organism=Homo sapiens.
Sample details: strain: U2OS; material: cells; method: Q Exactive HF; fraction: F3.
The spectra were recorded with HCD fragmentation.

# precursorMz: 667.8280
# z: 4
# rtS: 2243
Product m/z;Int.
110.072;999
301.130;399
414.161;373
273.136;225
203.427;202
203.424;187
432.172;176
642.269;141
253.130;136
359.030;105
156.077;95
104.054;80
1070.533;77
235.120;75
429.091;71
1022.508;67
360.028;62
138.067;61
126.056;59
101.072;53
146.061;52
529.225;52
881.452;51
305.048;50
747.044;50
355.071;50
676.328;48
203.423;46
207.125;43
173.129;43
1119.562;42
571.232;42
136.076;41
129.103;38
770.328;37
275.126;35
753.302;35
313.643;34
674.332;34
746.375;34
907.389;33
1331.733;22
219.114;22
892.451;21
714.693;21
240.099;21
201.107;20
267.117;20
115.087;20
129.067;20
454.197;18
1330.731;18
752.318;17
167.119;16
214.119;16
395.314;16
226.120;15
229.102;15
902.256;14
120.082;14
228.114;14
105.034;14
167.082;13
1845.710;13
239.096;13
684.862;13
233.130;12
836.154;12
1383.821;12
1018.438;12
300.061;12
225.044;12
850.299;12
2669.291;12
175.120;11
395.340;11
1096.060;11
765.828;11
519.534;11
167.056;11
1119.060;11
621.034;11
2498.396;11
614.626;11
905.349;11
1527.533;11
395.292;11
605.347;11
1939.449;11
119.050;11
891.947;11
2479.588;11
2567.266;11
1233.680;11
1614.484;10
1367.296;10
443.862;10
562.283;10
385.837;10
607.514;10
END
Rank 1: HYMPPPYASLTRPLHHQASAC[+57.0215]PH
Conf.: 99%
PTMs: carbamidomethylation on C21; Theoretical neutral mass: 2667.2587 Da; Mass error: +9.1 ppm; Cleavages seen: 11 of 22; Precursor neutral mass: 2667.283 Da
Peak identities:
- 156.077: y1
- 253.130: y2
- 571.232: y5
- 642.269: y6
- 770.328: y7
- 907.389: y8
- 454.197: y8++
- 891.947: y16++
- 1070.533: y19++
- 1119.060: y20++
- 746.375: y20+++
- 301.130: b2
- 432.172: b3
- 529.225: b4
- 313.643: b5++
- 881.452: b15++
- 138.067: y1-H2O
- 235.120: y2-H2O
- 752.318: y7-H2O
- 753.302: y7-NH3
- 414.161: b3-H2O
- 1119.562: b20-H2O++
- 273.136: a2
- 201.107: int. MP-CO
- 229.102: int. MP
- 275.126: int. HH
- 101.072: imm. Q
- 104.054: imm. M
- 110.072: imm. H
- 136.076: imm. Y
- 892.451: y16++ isotope